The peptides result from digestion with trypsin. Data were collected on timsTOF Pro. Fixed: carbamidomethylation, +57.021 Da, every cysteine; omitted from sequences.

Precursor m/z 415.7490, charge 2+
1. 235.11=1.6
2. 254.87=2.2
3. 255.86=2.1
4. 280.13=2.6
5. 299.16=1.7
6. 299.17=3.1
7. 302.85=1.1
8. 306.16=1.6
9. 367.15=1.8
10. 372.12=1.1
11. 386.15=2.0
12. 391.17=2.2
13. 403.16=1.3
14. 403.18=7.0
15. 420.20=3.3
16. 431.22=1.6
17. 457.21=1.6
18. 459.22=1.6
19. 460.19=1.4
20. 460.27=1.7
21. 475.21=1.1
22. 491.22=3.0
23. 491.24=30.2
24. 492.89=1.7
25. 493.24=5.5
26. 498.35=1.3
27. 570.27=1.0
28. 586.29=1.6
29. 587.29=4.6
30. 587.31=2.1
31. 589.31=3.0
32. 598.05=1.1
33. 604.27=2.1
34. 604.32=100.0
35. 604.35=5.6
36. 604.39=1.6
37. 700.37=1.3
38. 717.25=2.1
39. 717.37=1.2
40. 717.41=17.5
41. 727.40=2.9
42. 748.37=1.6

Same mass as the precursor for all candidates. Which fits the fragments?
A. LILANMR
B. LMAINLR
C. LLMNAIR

The peptide is LILANMR (A). Ion matches (b and y): 5 for A, 1 for B and 2 for C.

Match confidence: 99%
Peak labels:
y2	306.16
y3	420.20
y4	491.24
y5	604.32
y6	717.41
y3-NH3	403.18
y5-NH3	587.29
y6-NH3	700.37
LAN internal	299.17